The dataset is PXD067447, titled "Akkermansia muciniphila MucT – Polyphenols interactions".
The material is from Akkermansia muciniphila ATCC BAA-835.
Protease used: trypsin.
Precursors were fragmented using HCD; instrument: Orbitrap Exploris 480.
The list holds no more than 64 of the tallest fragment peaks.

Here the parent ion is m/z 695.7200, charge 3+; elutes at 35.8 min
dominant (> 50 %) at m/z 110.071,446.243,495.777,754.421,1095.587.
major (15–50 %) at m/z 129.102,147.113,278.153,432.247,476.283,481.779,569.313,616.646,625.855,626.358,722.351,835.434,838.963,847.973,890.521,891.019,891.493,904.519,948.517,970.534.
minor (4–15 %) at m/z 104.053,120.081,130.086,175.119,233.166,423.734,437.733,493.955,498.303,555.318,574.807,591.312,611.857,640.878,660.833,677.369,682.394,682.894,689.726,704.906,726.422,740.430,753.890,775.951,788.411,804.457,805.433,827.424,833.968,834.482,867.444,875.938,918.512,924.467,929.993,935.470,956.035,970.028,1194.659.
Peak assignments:
175.119 y1
476.283 y4
591.312 y5
722.351 y6
835.434 y7
948.517 y8
1095.587 y9
1194.659 y10
498.303 b4
626.358 b6
754.421 b7
446.243 b8(2+)
495.777 b9(2+)
569.313 b10(2+)
625.855 b11(2+)
682.394 b12(2+)
805.433 b14(2+)
437.733 b8-NH3(2+)
726.422 a7
104.053 Imm-M
110.071 Imm-H
120.081 Imm-F
682.894 b12(2+) isotope
Putative peptide: RLVEAGQHVFLLMDSITR (90%)
Theoretical neutral mass: 2084.1201 Da | Error: +8.7 ppm | Bonds covered: 11 of 17 | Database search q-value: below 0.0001 | From protein: Transcription termination factor Rho (rho, B2UQ10) | Location: 491-508 | Taxon: Akkermansia muciniphila | Precursor neutral mass: 2084.138 Da | Stretches of unproven order: R1-E4, A5-G6, S15-T17